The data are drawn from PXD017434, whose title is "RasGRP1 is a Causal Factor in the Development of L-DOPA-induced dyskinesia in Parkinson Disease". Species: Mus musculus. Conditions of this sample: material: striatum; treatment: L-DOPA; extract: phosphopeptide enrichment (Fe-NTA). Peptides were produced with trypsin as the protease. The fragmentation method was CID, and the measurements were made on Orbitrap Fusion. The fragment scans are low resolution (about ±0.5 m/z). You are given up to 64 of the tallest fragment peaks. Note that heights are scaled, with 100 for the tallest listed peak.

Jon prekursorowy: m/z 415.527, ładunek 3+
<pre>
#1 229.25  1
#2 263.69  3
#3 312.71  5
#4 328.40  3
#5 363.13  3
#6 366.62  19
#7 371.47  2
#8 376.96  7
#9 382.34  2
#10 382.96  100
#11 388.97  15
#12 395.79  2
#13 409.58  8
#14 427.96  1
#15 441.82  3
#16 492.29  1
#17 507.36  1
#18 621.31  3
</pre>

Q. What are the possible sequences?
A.
  [TMT6plex]-ARS[Phospho]EEMGR (confidence 99%)

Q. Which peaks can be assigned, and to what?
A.
363.13	y3+
492.29	y4+
621.31	y5+
312.71	b3++
441.82	b5++
263.69	b3-H3PO4++
328.40	b4-H3PO4++
382.96	precursor-H3PO4+++